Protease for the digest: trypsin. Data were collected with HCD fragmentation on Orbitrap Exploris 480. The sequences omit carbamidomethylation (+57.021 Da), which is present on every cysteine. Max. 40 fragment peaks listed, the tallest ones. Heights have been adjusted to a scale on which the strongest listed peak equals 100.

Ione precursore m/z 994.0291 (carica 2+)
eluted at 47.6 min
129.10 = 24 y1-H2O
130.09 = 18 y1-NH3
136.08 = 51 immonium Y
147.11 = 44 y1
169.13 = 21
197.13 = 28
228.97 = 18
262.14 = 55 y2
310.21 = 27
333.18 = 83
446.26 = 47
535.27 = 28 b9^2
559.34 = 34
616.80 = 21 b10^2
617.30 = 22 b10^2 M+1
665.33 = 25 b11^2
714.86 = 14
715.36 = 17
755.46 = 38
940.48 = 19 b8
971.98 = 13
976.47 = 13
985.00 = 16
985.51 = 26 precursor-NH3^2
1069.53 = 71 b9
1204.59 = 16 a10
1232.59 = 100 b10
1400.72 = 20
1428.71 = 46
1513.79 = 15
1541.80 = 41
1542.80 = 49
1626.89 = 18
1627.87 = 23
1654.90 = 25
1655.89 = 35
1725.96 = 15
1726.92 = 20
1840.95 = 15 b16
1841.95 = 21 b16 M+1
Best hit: RVEEQLGQEYPILIGDK, high
Mods: none
Calculated monoisotopic mass: 1986.0422 Da
Explained intensity: 45%